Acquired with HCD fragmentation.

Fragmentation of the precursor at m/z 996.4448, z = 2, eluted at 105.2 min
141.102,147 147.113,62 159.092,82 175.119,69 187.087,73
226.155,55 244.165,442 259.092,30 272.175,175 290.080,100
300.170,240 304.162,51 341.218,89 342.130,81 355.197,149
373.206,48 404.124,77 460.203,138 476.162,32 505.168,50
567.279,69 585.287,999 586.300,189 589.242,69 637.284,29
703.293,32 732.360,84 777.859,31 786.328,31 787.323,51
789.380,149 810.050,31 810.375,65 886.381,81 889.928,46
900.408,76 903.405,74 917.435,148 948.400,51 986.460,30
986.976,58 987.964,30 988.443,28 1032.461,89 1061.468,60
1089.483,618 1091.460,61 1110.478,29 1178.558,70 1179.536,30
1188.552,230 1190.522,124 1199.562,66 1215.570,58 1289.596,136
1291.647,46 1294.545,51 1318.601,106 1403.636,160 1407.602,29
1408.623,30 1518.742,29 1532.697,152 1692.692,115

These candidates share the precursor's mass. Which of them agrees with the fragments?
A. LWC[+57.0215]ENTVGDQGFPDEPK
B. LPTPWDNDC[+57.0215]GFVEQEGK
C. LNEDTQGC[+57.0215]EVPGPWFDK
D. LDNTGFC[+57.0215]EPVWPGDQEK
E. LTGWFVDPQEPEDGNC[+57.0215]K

Answer: A
For the b and y ions, the match counts are 20 for A, 1 for B, 1 for C, 1 for D and 1 for E.

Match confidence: very strong
Matched peaks: 147.113 -> y1 | 159.092 -> imm. W | 226.155 -> y2-H2O | 244.165 -> y2 | 272.175 -> a2 | 290.080 -> int C[+57.0215]E | 300.170 -> b2 | 342.130 -> int PDE | 355.197 -> y3-H2O | 373.206 -> y3 | 404.124 -> int C[+57.0215]EN | 460.203 -> b3 | 476.162 -> int WC[+57.0215]E | 505.168 -> int C[+57.0215]ENT | 567.279 -> y5-H2O | 585.287 -> y5 | 589.242 -> b4 | 703.293 -> b5 | 732.360 -> y6 | 786.328 -> b6-H2O | 789.380 -> y7 | 886.381 -> b7-NH3 | 900.408 -> y8-NH3 | 903.405 -> b7 | 917.435 -> y8 | 1032.461 -> y9 | 1089.483 -> y10 | 1188.552 -> y11 | 1289.596 -> y12 | 1403.636 -> y13 | 1407.602 -> b12 | 1532.697 -> y14 | 1692.692 -> y15